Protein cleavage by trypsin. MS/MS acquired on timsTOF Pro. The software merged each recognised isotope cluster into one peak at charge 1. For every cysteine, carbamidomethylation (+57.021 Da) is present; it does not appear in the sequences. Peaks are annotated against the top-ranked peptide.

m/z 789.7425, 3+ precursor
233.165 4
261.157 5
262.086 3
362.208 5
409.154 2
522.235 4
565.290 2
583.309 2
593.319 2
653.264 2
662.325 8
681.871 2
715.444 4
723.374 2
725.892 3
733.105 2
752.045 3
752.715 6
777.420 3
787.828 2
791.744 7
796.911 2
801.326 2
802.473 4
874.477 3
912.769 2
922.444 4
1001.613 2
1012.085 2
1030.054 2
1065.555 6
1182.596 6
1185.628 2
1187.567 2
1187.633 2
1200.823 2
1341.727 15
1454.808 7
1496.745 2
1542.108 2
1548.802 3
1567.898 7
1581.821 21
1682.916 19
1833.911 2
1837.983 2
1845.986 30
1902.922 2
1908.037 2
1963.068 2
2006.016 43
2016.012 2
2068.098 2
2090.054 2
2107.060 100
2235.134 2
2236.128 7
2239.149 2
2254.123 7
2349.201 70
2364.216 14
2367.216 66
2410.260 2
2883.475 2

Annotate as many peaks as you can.
233.165 a2; 261.157 b2; 262.086 TC internal; 362.208 b3; 409.154 FTC internal; 522.235 b4; 593.319 y10(2+); 662.325 y5; 752.045 y18(3+); 796.911 b13(2+); 874.477 y7; 1182.596 b9; 1185.628 y10; 1341.727 y11; 1454.808 y12; 1567.898 y13; 1682.916 y14; 1845.986 y15; 2006.016 y16; 2090.054 y17-NH3; 2107.060 y17; 2236.128 y18-H2O; 2254.123 y18; 2367.216 p

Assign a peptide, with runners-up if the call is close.
LFTCYDLLRPDVVLETAWR
How sure: 99%